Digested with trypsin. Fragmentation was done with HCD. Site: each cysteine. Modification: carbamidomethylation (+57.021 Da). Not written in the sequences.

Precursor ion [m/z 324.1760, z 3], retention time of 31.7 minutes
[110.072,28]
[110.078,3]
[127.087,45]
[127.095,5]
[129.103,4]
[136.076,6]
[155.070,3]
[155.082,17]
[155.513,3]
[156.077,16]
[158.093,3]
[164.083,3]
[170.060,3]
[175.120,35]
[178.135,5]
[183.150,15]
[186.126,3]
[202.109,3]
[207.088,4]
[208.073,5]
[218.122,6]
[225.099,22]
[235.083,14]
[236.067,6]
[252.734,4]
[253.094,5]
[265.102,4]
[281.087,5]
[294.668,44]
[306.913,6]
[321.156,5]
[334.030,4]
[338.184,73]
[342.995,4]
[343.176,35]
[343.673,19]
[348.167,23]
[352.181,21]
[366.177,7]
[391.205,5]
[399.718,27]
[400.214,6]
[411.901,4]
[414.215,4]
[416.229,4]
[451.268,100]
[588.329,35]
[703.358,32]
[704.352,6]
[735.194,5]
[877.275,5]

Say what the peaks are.
immonium H 110.072 | a2 127.087 | immonium Y 136.076 | b2 155.082 | y1-NH3 158.093 | y1 175.120 | internal-N(deam)H-CO 225.099 | internal-N(deam)H 253.094 | y4++ 294.668 | y2-NH3 321.156 | y2 338.184 | y5++ 352.181 | internal-LN(deam)H 366.177 | y6-NH3++ 400.214 | internal-HLY 414.215 | y3 451.268 | y4 588.329 | y5 703.358

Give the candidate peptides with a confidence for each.
GPLN(deam)HLYR - 99%

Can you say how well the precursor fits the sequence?
Error in ppm: +3.0 (calculated m/z 324.1750).

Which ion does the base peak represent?
The peak at m/z 451.268 is the ion y3, which here means the last 3 residues (LYR), charge 1+.